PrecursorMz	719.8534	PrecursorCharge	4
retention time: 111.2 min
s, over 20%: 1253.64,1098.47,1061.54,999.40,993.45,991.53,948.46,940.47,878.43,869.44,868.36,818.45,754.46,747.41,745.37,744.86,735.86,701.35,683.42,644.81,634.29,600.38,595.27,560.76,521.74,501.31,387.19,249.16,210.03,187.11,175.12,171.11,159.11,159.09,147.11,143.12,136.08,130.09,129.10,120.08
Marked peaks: Imm-F (120.08); y1 (175.12); y4 (501.31); b8 2+ (521.74); b9 2+ (595.27); y5 (600.38); b10 2+ (644.81); y6-CH4SO (683.42); b11 2+ (701.35); b12-H2O 2+ (735.86); b12 2+ (744.86); b12 2+ 13C (745.37); y6 (747.41); y7-CH4SO (754.46); y7 (818.45)
What it could be:
1. FKDRHENDFVLSPTNEEAM[+15.9949]VNLVR (confidence 90%)
Modifications: oxidation on M19
Elemental formula: C124H194N36O41S
Share of listed intensity explained: 42%
Neutral mass: 2875.384 Da

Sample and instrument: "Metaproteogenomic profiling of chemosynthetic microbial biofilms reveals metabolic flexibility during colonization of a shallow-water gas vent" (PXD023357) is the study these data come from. Metaproteogenomic study of filamentous chemosynthetic microbial biofilms at a shallow-water CO2/H2S gas vent, comparing a young biofilm (grown 4 days on glass slides) with an established filament community on rocks. One sample of each stage was analysed by label-free metaproteomics, with metagenomes used for protein identification. Sample conditions: organism: microbial mat metagenome (Epsilon- and Gammaproteobacteria); material: filamentous microbial biofilm; setting: shallow-water marine gas vent, about 3 m depth; extract: total protein, Laemmli buffer and urea, in-gel trypsin digest; method: label-free nanoLC-MS/MS, C18, Q Exactive HF, data-dependent acquisition. The enzyme used for digestion was trypsin.